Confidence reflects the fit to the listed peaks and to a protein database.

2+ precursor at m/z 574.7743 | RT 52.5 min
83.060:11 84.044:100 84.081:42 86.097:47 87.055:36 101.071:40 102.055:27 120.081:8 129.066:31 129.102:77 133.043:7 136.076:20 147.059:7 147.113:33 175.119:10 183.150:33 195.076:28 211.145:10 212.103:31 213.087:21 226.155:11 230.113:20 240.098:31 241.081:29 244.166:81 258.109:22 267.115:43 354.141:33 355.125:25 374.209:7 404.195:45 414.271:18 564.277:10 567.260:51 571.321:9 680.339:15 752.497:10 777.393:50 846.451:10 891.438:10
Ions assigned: 84.044 (Imm-E-H2O); 244.166 (y2); 129.102 (y1-H2O); 567.260 (y4); 777.393 (y6); 86.097 (Imm-L/I); 404.195 (y3); 84.081 (Imm-K-NH3); 101.071 (a1); 87.055 (Imm-N); 147.113 (y1); 354.141 (b3-H2O); 183.150 (internal PI-CO); 240.098 (b2-H2O); 212.103 (internal NP); 241.081 (b2-NH3); 102.055 (Imm-E); 355.125 (b3-NH3); 258.109 (b2); 230.113 (a2); 136.076 (Imm-Y); 680.339 (y5); 226.155 (y2-H2O); 211.145 (internal PI); 891.438 (y7); 564.277 (b5-H2O); 374.209 (internal PIY); 133.043 (Imm-C(cam))
Matches:
- QENPIYC[+57.0215]PK	very high
Elemental formula: C50H77N13O16S
Calculated mass: 1147.5332 Da
Cleavages seen: 7 of 8
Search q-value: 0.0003
Precursor neutral mass: 1147.534 Da
Order not fixed by the main ion series: Q1-E2

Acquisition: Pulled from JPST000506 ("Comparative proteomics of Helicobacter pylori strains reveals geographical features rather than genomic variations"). Sample details: organism: Helicobacter pylori. Proteolysis was carried out with trypsin.